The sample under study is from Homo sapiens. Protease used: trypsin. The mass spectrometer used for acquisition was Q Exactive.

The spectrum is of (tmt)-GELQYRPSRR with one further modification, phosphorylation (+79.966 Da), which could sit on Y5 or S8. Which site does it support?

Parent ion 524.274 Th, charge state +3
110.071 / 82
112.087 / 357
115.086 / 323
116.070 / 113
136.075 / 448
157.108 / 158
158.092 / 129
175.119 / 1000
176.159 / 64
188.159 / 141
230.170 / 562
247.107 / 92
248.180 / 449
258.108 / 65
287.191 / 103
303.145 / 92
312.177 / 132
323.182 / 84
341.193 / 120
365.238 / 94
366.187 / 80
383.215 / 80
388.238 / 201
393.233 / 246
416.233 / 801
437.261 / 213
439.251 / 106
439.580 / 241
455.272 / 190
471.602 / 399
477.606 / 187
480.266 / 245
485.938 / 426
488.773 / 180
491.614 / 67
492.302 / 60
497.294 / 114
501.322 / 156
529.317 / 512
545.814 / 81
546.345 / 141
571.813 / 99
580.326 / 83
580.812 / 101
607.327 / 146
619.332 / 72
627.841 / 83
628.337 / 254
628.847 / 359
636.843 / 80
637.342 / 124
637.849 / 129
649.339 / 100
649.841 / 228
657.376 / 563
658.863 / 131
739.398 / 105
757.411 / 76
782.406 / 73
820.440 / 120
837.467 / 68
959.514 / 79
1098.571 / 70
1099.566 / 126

The observation of b6^2 at 488.773 and b5 at 820.440 is consistent with S8 and inconsistent with Y5. The site turns out to be S8: (tmt)-GELQYRPS(ph)RR.

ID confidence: almost certain, 99%
Fragment matches: imm R-NH3 112.087 | imm Y 136.075 | y1-H2O 157.108 | y1-NH3 158.092 | y1 175.119 | whole tag 230.170 | b1 287.191 | a2 388.238 | b2 416.233 | b6-NH3^2 480.266 | b6^2 488.773 | p-H3PO4^3 491.614 | y4-H3PO4 497.294 | a3 501.322 | b3 529.317 | b8-H3PO4^2 571.813 | b4 657.376 | b5 820.440 | b6-NH3 959.514